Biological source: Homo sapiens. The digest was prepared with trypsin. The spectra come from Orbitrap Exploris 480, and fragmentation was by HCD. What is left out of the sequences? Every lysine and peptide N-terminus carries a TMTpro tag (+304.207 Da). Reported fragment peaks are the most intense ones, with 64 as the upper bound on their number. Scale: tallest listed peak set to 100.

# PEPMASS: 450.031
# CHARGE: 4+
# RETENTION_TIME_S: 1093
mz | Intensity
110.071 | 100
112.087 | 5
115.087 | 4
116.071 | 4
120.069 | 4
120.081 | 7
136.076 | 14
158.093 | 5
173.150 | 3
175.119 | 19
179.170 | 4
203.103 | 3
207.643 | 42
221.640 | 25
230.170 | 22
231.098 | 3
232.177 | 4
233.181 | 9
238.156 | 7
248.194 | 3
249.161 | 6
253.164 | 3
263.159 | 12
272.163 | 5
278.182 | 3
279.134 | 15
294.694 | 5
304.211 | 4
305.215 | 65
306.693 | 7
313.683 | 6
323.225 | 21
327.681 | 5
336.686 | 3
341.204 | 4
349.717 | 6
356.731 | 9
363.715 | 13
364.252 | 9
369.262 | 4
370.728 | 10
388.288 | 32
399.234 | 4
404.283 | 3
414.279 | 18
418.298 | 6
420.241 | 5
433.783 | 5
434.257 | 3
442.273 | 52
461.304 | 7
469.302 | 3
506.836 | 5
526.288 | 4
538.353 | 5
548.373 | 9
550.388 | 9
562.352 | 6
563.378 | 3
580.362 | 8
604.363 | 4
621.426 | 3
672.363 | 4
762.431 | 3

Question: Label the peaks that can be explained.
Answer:
| m/z | ion |
|---|---|
| 580.36 | y2 |
| 506.84 | y3 2+ |
| 563.38 | y4 2+ |
| 442.27 | b1 |
| 221.64 | b1 2+ |
| 272.16 | b2 2+ |
| 672.36 | b3 |
| 336.69 | b3 2+ |
| 562.35 | y2-H2O |
| 263.16 | b2-H2O 2+ |
| 327.68 | b3-H2O 2+ |
| 414.28 | a1 |
| 110.07 | H immonium |
| 305.22 | cleaved tag |

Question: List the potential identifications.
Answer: HTELKEK
Est. probability: 0.95

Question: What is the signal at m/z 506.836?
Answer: m/z: 506.836 | Ion: y3 2+ | Description: the last 3 residues (KEK), charge 2+

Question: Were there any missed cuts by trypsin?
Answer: 1 found, after K5.